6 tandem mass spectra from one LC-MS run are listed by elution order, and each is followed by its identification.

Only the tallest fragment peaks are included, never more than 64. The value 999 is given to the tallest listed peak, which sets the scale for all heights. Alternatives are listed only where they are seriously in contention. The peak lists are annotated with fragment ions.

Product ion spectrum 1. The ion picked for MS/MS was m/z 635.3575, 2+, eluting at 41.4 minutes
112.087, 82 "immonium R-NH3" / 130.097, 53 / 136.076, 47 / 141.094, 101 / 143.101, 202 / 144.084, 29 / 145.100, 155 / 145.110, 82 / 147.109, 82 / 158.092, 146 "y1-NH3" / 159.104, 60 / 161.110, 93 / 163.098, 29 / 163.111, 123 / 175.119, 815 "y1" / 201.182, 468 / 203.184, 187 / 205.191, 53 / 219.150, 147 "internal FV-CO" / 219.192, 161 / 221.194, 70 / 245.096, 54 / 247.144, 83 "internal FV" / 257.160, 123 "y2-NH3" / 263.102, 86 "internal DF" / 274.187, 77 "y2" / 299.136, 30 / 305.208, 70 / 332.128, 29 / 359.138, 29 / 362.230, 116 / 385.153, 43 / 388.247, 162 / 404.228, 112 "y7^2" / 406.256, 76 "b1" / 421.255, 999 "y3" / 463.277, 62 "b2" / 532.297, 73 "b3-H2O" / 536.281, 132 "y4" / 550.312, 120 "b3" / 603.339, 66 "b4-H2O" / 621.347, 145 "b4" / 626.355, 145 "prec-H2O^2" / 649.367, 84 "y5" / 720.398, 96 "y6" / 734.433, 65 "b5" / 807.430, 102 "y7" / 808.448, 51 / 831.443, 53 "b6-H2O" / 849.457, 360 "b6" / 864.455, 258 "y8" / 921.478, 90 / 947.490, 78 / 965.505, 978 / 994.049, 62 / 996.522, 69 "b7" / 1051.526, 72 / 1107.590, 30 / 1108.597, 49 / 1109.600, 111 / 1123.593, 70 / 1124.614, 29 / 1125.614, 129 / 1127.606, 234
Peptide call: [iTRAQ8plex]-TGSALDFVR
Probability: 0.99
Not ruled out: none in contention

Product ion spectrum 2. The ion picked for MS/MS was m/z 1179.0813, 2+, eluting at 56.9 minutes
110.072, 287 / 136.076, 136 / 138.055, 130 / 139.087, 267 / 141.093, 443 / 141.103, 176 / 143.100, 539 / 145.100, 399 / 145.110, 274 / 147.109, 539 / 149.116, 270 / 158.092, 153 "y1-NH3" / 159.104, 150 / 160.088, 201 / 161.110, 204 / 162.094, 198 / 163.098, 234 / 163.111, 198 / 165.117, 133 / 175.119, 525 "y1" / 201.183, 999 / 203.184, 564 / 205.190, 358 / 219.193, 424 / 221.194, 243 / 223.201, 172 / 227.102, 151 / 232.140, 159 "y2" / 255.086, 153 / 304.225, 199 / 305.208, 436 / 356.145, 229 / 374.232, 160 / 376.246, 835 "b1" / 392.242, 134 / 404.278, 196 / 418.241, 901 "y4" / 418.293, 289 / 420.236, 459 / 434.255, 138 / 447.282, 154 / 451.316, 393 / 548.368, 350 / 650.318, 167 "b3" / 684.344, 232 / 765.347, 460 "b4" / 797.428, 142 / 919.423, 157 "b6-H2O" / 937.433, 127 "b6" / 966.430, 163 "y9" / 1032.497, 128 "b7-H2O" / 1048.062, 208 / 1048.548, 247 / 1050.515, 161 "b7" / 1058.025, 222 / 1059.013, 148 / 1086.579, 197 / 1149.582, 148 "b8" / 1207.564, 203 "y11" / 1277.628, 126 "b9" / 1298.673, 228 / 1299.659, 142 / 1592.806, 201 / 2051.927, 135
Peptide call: [iTRAQ8plex]-AC[Carbamidomethyl]NDATLVQITSNMDSVGR at M+1
Probability: 0.99
Not ruled out: none in contention

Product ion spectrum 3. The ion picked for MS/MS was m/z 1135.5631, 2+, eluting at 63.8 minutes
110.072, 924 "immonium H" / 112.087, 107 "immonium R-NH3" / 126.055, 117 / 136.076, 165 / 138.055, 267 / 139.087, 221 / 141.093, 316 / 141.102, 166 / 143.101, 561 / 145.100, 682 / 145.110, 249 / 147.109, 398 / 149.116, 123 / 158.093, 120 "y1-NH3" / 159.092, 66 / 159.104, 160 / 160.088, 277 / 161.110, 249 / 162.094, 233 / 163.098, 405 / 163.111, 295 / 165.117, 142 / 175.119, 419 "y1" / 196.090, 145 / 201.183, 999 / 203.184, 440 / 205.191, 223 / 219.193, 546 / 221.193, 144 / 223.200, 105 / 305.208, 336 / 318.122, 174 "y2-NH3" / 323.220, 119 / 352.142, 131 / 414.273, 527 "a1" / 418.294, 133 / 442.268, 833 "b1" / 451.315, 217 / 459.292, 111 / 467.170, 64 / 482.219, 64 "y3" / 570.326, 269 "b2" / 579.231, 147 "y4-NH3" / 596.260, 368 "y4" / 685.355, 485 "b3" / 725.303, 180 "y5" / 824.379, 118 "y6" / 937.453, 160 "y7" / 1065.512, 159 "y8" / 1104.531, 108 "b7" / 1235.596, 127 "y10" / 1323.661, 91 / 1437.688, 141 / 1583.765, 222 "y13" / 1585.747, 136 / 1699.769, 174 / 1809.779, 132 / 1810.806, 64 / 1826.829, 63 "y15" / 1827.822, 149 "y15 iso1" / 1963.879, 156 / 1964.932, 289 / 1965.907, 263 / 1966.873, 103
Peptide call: [iTRAQ8plex]-HQDFNSAVQLVENFC[Carbamidomethyl]R at M+2
Probability: 0.98
Not ruled out: none in contention

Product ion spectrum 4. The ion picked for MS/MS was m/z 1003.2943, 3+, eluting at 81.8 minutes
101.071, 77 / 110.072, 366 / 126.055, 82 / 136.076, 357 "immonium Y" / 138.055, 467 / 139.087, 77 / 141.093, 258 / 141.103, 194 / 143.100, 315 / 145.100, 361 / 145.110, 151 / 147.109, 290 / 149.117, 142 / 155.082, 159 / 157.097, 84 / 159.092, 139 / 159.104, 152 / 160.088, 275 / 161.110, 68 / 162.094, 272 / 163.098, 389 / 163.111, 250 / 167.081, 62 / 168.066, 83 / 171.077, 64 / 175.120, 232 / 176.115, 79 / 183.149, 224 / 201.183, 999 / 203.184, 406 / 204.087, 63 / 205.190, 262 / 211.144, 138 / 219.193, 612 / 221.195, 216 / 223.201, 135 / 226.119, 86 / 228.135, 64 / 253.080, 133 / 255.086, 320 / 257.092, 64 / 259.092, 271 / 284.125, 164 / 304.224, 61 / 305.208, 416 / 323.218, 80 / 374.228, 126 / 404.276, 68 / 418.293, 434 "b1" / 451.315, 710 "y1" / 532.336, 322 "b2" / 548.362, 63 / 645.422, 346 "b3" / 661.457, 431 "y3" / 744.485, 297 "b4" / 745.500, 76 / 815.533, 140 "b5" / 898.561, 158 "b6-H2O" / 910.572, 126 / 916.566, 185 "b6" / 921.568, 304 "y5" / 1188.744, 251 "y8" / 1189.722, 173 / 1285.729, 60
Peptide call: [iTRAQ8plex]-LNLVATPLFLK[iTRAQ8plex]PGIPYPIK[iTRAQ8plex] at M+1
Probability: 0.99
Not ruled out: none in contention

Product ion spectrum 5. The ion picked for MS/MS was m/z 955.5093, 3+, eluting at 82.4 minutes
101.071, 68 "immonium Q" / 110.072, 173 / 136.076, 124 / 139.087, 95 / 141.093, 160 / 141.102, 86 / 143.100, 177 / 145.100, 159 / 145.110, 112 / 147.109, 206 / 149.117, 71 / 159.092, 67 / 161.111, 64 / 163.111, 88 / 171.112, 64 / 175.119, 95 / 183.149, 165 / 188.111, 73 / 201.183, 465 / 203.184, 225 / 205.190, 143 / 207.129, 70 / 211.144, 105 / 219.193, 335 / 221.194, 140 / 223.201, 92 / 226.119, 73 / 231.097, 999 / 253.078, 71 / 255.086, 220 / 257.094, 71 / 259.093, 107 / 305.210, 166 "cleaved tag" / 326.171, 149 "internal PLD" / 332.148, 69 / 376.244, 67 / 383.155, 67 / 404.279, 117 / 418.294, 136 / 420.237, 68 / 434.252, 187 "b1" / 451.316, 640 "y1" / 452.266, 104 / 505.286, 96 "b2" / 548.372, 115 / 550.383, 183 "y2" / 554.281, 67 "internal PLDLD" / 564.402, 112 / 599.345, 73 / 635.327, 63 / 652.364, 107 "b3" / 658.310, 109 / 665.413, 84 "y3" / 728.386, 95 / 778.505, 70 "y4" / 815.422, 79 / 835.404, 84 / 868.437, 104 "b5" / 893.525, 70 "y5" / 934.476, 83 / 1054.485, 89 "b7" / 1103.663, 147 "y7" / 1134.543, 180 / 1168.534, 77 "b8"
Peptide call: [iTRAQ8plex]-EAFTDADNFGIQFPLDLDVK[iTRAQ8plex] at M+1
Probability: 0.98
Not ruled out: none in contention

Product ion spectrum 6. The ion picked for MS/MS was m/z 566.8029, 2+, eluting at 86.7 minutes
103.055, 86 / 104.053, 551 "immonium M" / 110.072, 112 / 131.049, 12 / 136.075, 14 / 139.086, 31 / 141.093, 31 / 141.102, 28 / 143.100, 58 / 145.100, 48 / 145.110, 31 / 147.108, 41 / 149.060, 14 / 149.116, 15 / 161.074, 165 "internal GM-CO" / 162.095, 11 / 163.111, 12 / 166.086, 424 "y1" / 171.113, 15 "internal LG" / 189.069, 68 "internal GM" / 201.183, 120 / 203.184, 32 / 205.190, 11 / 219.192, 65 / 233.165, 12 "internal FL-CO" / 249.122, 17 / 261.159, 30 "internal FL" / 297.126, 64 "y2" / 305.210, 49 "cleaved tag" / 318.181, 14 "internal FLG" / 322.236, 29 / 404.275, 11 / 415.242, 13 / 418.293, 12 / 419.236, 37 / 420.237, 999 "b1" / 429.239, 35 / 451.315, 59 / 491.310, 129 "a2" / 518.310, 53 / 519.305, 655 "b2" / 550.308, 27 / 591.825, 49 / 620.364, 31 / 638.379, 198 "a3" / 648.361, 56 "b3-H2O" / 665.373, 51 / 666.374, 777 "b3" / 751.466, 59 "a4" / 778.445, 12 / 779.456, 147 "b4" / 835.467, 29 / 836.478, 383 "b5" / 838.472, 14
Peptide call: [iTRAQ8plex]-DVFLGMF
Probability: 0.98
Not ruled out: none in contention

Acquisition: Organism(s): Homo sapiens. Proteins were cut into peptides with trypsin. The measurements were made on Q Exactive.